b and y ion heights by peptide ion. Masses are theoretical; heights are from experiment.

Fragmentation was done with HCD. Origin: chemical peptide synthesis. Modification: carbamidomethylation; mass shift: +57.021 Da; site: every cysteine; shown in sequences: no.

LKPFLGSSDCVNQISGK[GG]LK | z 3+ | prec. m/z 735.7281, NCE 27
147.113; 7 = y1
242.186; 28 = b2
260.197; 7 = y2
486.307; 2 = b4
501.291; 6 = y8^2+
502.335; 4 = y3
553.271; 2 = b10^2+
559.356; 14 = y4
599.392; 4 = b5
646.388; 100 = y5
659.827; 8 = b12^2+
723.856; 17 = b13^2+
759.472; 44 = y6
803.896; 6 = y14^2+
830.477; 2 = b8
860.438; 9 = y15^2+
887.531; 19 = y7
945.504; 8 = b9
973.494; 6 = b17^2+
982.499; 57 = y17^2+
1001.574; 30 = y8
1100.642; 4 = y9
1105.535; 11 = b10
1204.603; 12 = b11
1318.646; 9 = b12
1606.785; 3 = y14

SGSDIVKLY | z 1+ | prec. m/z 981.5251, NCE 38
145.061; 17 = b2
182.081; 2 = y1
232.093; 13 = b3
295.165; 3 = y2
347.120; 100 = b4
423.260; 12 = y3
460.204; 30 = b5
559.272; 5 = b6
800.451; 5 = b8

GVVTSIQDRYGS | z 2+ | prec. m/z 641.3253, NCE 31
106.050; 2 = y1
157.097; 36 = b2
163.071; 3 = y2
256.166; 37 = b3
326.135; 4 = y3
357.213; 20 = b4
363.164; 2 = y6^2+
419.706; 5 = y7^2+
444.245; 4 = b5
463.222; 2 = y8^2+
478.762; 1 = b9^2+
482.236; 18 = y4
513.746; 8 = y9^2+
557.329; 1 = b6
563.280; 6 = y10^2+
597.263; 30 = y5
725.321; 73 = y6
838.405; 45 = y7
925.437; 87 = y8
956.516; 7 = b9
1026.485; 100 = y9
1119.579; 2 = b10
1125.553; 22 = y10

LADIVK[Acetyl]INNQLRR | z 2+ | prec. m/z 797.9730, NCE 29
175.119; 19 = y1
300.155; 22 = b3
413.239; 13 = b4
512.308; 3 = b5
542.323; 3 = y8^2+
591.857; 3 = y9^2+
648.399; 100 = y10^2+
682.413; 8 = b6
705.912; 14 = y11^2+
800.449; 3 = y6
1420.827; 13 = b12

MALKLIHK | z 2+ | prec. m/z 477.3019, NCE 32
147.113; 65 = y1
203.085; 100 = b2
284.172; 72 = y2
316.169; 20 = b3
319.721; 9 = y5^2+
376.263; 40 = y6^2+
397.256; 26 = y3
404.249; 5 = b7^2+
411.782; 53 = y7^2+
444.264; 11 = b4
510.340; 59 = y4
557.348; 27 = b5
638.435; 63 = y5
670.432; 24 = b6
751.519; 56 = y6
807.491; 26 = b7
822.556; 41 = y7

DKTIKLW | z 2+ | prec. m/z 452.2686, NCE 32
205.097; 100 = y1
244.129; 54 = b2
318.181; 50 = y2
345.177; 33 = b3
350.224; 6 = b6^2+
394.755; 27 = y6^2+
446.276; 82 = y3
458.261; 24 = b4
559.360; 35 = y4
586.356; 14 = b5
660.408; 67 = y5
699.440; 25 = b6